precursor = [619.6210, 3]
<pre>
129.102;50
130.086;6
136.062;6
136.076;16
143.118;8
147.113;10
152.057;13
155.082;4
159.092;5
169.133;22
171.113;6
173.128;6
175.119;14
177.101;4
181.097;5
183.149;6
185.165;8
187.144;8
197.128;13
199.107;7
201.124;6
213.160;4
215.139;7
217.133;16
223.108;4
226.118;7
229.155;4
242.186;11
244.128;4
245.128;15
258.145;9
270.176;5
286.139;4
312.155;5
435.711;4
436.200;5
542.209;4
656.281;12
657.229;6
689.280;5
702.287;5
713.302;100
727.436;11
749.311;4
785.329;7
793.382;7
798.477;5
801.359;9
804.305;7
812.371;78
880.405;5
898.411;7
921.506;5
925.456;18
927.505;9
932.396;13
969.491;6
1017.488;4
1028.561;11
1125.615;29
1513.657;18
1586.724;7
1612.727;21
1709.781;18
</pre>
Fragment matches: 175.119 -> y1 +R; 436.200 -> y3 +TC(+57.02); 656.281 -> y5 +GY; 713.302 -> y6 +G; 812.371 -> y7 +V; 925.456 -> y8 +I; 1513.657 -> y13; 1612.727 -> y14 +V; 1709.781 -> y15 +P; 245.128 -> b2 +FP; 689.280 -> b6; 804.305 -> b7 +D; 932.396 -> b8 +K; 217.133 -> a2; 169.133 -> internal PV-CO; 185.165 -> internal IV-CO; 197.128 -> internal PV; 213.160 -> internal IV; 242.186 -> internal KI; 244.128 -> internal DK; 312.155 -> internal PVD; 542.209 -> internal PVDDD; 136.076 -> immonium Y
Peptide call: FPVDDDDKIVGGYTC(+57.02)R - almost certain, 99%
PTMs: carbamidomethylation on C15
Molecular formula: C80H121N21O28S
Calculated monoisotopic mass: 1855.8411 Da
Mass error: +0.1 ppm
Cleavages seen: 11 of 15
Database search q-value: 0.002
Residues whose order the peaks leave open: G12-Y13, T14-C15

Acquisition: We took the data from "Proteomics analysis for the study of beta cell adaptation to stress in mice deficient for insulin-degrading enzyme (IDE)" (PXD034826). The sample is from Mus musculus. Conditions of this sample: strain: NOD; material: pancreatic islets. Enzyme: trypsin. Mass spectrometer: timsTOF. These are deconvoluted peaks, so an ion of higher charge, the precursor included, can appear at its 1+ m/z.